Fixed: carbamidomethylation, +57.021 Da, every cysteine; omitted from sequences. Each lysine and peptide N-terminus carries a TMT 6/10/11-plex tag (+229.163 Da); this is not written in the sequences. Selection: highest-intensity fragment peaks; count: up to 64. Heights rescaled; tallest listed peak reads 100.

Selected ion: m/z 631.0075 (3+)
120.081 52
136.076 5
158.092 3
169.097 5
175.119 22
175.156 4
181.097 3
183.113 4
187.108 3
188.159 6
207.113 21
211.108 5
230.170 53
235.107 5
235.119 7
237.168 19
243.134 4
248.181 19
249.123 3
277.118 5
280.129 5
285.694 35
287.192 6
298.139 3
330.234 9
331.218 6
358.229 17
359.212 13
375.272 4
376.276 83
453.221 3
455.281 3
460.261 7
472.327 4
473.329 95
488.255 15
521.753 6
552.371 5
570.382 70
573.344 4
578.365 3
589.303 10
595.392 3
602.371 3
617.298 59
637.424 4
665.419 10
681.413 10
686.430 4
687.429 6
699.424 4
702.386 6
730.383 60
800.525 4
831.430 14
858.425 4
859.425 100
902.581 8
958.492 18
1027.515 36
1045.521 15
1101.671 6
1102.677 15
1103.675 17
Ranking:
#1 EEELEVSFEPPK, probability 99%
Formula: C80[13C]8H137N15[15N]2O28 | Precursor mass error: -1.1 ppm | Matched intensity: 78% | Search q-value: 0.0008 | From protein: 2'-5'-oligoadenylate synthase 2 (OAS2, P29728) | Residues: 447-458 | Organism: Homo sapiens | Order taken from the database: none
Fragment annotation: [(376.276, "y1"), (473.329, "y2"), (237.168, "y2^2+"), (570.382, "y3"), (285.694, "y3^2+"), (699.424, "y4"), (702.386, "y10^2+"), (359.212, "b1"), (488.255, "b2"), (617.298, "b3"), (730.383, "b4"), (859.425, "b5"), (958.492, "b6"), (1045.521, "b7"), (552.371, "y3-18"), (681.413, "y4-18"), (1027.515, "b7-18"), (331.218, "a1"), (460.261, "a2"), (589.303, "a3"), (831.430, "a5"), (169.097, "int(VS-18)"), (187.108, "int(VS)"), (207.113, "int(SF-28)"), (235.107, "int(SF)"), (243.134, "int(EL)"), (249.123, "int(FE-28)"), (277.118, "int(FE)"), (120.081, "immonium F"), (230.170, "intact tag")]

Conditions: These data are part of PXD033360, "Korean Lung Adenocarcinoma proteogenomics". Source species: Homo sapiens. Experimental condition: material: lung tissue; clinical group: never-smoker lung adenocarcinoma without EGFR or ALK alteration; extract: tryptic peptides, high-pH reversed-phase fraction, global proteome; fraction: 14. Protein digestion was performed with trypsin. Instrument: Q Exactive; fragmentation: HCD.